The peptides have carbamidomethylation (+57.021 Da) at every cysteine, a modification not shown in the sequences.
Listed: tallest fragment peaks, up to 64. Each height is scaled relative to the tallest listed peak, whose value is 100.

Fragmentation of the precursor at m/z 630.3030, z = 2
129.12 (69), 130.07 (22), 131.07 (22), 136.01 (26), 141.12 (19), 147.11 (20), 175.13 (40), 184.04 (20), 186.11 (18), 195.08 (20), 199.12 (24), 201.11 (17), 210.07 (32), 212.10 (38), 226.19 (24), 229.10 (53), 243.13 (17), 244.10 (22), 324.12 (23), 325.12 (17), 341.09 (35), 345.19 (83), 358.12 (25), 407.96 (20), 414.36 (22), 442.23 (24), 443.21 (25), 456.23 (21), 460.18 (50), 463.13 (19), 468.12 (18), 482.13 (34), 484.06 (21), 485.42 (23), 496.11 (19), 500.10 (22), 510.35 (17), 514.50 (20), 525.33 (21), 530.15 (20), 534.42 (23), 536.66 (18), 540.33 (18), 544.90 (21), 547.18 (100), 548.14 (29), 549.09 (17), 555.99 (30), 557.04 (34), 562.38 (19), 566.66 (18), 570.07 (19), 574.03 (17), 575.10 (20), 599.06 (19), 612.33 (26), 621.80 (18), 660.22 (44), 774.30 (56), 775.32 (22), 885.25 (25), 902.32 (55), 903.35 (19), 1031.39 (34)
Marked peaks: y1 at 175.13; a2 at 201.11; b2-17 at 212.10; b2 at 229.10; b3-17 at 341.09; y3 at 345.19; b3 at 358.12; y4-18 at 442.23; y4 at 460.18; b4-18 at 468.12; y5-17 at 530.15; y5 at 547.18; y5+i at 548.14; y6 at 660.22; y7 at 774.30; y7+i at 775.32; y8 at 902.32; y8+i at 903.35; y9 at 1031.39
First choice: NNEQNISN[+0.9840]GIR
Conf.: confident, 99%
Not ruled out: none
Molecular formula: C49H82N18O21
Precursor error: +1.0 ppm
Intensity explained: 43%
Bonds covered: 8 of 10
Measured neutral mass: 1258.591 Da

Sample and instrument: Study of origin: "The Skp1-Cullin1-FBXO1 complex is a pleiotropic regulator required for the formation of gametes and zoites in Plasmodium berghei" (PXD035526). The biological material was derived from Plasmodium berghei anka. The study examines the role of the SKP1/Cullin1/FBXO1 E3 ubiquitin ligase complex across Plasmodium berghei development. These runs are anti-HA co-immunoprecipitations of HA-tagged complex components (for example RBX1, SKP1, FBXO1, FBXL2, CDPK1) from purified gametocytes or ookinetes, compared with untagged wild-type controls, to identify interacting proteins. Sample conditions: strain: ANKA; extract: anti-HA co-immunoprecipitation. Fragment tolerance: 0.5 m/z.